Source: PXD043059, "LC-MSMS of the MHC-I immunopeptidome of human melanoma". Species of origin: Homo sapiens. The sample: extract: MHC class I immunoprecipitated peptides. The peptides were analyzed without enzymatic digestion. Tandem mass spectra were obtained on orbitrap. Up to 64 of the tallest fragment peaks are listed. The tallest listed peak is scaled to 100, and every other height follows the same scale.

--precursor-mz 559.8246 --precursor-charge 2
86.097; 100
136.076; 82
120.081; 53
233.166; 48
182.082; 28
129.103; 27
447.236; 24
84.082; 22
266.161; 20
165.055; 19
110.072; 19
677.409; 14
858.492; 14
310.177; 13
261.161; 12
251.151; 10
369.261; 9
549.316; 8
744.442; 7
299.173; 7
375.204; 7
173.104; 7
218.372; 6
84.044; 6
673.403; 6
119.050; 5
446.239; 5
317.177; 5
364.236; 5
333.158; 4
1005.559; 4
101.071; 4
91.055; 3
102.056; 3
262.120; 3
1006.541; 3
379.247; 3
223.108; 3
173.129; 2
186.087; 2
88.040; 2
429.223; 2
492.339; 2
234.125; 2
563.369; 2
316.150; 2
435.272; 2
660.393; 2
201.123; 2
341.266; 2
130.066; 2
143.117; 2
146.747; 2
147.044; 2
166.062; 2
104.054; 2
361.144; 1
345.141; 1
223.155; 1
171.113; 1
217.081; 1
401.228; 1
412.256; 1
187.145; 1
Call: LFNAIIHKY
Chance of being right: 99%
Could also be: none found
PTMs: none | Chemical formula: C55H83N13O12 | Theoretical neutral mass: 1117.6284 Da | Intensity explained: 76% | Cleavages seen: 7 of 8 | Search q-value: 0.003 | Protein: Dystonin (DST, Q03001) | Taxon: Homo sapiens | Order taken from the database: none
Fragment annotation: y1 182.082; y2 310.177; y3 447.236; y5 673.403; y6 744.442; y7 858.492; y8 1005.559; b2 261.161; b3 375.204; b4 446.239; y3-H2O 429.223; a2 233.166; NA internal 186.087; IH-CO internal 223.155; FN-CO internal 234.125; IH internal 251.151; FN internal 262.120; HK internal 266.161; NAI internal 299.173; FNA internal 333.158; IIH internal 364.236; IHK internal 379.247; NAII internal 412.256; AIIH internal 435.272; imm. K-NH3 84.082; imm. L/I 86.097; imm. H 110.072; imm. F 120.081; imm. Y 136.076